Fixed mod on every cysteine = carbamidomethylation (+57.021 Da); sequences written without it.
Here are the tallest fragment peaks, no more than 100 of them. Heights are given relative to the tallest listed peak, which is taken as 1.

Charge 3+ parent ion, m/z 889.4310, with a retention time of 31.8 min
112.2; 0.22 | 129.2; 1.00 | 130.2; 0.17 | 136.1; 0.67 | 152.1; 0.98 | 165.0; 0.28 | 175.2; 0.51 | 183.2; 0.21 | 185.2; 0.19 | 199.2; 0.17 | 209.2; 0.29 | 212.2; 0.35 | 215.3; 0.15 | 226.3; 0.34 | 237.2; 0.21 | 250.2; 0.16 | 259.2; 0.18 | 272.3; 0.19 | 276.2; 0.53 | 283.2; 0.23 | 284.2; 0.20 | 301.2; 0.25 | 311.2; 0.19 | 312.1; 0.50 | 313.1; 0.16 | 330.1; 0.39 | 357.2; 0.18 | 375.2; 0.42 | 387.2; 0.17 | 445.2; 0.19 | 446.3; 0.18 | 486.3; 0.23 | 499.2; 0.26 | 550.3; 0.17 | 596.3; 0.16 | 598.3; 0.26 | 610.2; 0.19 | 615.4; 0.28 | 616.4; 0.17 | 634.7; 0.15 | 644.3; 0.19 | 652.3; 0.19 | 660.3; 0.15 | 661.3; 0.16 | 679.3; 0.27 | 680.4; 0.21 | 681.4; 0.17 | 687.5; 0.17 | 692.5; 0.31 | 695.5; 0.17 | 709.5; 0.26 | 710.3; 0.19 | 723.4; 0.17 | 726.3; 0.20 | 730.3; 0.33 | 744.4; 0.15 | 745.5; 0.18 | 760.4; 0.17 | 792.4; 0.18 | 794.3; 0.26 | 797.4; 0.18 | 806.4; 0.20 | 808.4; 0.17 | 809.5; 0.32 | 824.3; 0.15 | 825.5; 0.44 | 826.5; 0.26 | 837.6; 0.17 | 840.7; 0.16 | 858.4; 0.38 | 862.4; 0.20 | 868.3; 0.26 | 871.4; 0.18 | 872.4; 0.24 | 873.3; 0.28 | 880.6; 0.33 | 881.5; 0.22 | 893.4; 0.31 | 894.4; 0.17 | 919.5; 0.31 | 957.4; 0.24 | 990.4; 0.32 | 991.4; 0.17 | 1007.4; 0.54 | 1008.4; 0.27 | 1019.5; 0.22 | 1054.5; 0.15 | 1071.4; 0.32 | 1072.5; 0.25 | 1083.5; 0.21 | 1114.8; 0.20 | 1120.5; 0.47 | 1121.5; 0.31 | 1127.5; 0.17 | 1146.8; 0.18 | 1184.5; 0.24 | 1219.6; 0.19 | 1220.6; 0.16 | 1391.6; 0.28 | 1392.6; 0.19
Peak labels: {"y1 +R": 175.2, "y3²⁺ +M[+15.9949]E": 226.3, "y4 +V": 550.3, "y5 +E": 679.3, "y6 +D": 794.3, "y7 +Y": 957.4, "y8 +N": 1071.4, "y9 +L": 1184.5, "y13²⁺": 792.4, "y20²⁺": 1146.8, "b2 +M[+15.9949]Q": 276.2, "b3 +V": 375.2, "b7": 744.4, "b8 +E": 873.3, "b10 +PI": 1083.5, "b13²⁺ +KGD": 692.5, "y5-H2O": 661.3, "b2-NH3": 259.2, "b3-H2O": 357.2, "b7-H2O": 726.3, "imm(Y)": 136.1, "y8 isotope": 1072.5}
Peptide candidates:
1. M[+15.9949]QVGPKSEPIKGDVLNYDEVM[+15.9949]ER, probability 99%
Mods: oxidation on M1 and oxidation on M21 | Formula: C113H184N30O40S2 | Theoretical neutral mass: 2665.2728 Da | Precursor error: -0.6 ppm | Backbone bonds with an ion: 14 of 22 | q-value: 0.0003 | Species: Escherichia coli | Precursor neutral mass: 2665.271 Da | Residues the ladder does not order: M1-Q2, G4-S7, P9-I10, K11-D13, M21-E22

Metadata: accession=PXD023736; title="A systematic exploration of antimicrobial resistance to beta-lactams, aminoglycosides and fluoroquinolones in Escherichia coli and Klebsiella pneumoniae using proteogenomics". Biological source: Escherichia coli. The sample: material: cell pellet; medium: Mueller-Hinton II broth; time: overnight culture. The peptides come from proteins digested with trypsin. Spectra were recorded on Orbitrap Fusion Lumos using HCD fragmentation. Fragment m/z values are accurate only to about 0.5.